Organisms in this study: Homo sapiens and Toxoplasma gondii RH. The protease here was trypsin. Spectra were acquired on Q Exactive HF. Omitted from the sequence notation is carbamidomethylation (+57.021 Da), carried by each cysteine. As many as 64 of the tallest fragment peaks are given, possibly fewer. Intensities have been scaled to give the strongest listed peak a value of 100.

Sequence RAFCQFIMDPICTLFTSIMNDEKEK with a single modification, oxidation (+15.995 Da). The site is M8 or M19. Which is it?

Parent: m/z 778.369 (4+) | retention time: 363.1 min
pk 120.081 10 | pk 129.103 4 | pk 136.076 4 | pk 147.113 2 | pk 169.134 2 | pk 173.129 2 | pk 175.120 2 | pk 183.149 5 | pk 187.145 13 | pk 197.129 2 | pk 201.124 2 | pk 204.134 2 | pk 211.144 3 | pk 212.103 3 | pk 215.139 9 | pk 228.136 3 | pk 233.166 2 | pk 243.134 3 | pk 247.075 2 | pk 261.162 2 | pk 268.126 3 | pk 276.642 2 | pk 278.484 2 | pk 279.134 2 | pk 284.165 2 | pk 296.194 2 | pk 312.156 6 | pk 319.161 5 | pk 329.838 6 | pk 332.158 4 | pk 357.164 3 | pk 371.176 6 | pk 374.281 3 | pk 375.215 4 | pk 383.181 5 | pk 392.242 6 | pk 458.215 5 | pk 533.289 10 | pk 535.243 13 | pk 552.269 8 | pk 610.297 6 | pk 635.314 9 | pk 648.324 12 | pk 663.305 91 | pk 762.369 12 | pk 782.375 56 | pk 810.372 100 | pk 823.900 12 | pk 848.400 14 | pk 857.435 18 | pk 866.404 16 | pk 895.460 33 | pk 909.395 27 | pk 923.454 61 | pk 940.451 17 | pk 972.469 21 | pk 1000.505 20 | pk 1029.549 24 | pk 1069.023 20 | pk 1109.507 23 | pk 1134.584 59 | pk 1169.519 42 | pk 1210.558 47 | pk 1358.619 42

The site that agrees with y7 at 909.395, b9 at 1169.519 and y10 at 1210.558 is M19 and not M8. The site is M19, that is, RAFCQFIMDPICTLFTSIM[Oxidation]NDEKEK.

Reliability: 99%
Explained peaks:
147.11,y1
533.29,y4
648.32,y5
762.37,y6
909.40,y7
1109.51,y9
1210.56,y10
866.40,y14(2+)
375.22,b3
535.24,b4
268.13,b4(2+)
663.31,b5
332.16,b5(2+)
810.37,b6
923.45,b7
1169.52,b9
129.10,y1-H2O
782.38,a6
895.46,a7
173.13,internal SI-CO
183.15,internal PI-CO
187.15,internal TL-CO
197.13,internal TL-H2O
201.12,internal SI
211.14,internal PI
215.14,internal TL
233.17,internal FI-CO
247.08,internal MD
261.16,internal FI
371.18,internal PIC
120.08,imm F